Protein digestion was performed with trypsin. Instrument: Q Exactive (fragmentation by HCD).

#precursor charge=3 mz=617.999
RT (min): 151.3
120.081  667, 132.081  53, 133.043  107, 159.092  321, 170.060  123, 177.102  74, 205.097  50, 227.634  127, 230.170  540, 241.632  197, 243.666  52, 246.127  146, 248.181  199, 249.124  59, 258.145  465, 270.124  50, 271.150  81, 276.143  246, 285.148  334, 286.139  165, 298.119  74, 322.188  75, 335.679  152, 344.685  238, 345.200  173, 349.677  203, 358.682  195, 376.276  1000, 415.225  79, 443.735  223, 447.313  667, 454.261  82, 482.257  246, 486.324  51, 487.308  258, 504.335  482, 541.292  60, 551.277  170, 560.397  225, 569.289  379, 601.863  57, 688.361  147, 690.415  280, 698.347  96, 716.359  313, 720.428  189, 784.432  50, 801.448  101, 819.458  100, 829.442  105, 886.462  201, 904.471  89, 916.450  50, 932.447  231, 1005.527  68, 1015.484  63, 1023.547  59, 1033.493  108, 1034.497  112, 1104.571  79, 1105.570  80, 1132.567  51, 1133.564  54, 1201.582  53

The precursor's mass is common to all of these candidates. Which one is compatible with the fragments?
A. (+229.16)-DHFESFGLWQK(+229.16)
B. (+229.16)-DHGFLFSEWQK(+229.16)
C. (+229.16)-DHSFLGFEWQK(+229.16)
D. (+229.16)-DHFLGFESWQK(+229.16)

Option C: (+229.16)-DHSFLGFEWQK(+229.16). Matched ions (b and y): 6 for A, 7 for B, 16 for C and 6 for D.

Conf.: 99%
Ions assigned: 376.276 is y1, 504.335 is y2, 690.415 is y3, 819.458 is y4, 1023.547 is y6, 345.200 is b1, 482.257 is b2, 241.632 is b2^2, 569.289 is b3, 285.148 is b3^2, 716.359 is b4, 358.682 is b4^2, 829.442 is b5, 415.225 is b5^2, 886.462 is b6, 443.735 is b6^2, 486.324 is y2-H2O, 487.308 is y2-NH3, 801.448 is y4-H2O, 551.277 is b3-H2O, 276.143 is b3-H2O^2, 698.347 is b4-H2O, 349.677 is b4-H2O^2, 454.261 is a2, 541.292 is a3, 688.361 is a4, 177.102 is internal-GF-CO, 205.097 is internal-GF, 120.081 is imm. F, 159.092 is imm. W, 230.170 is tag ion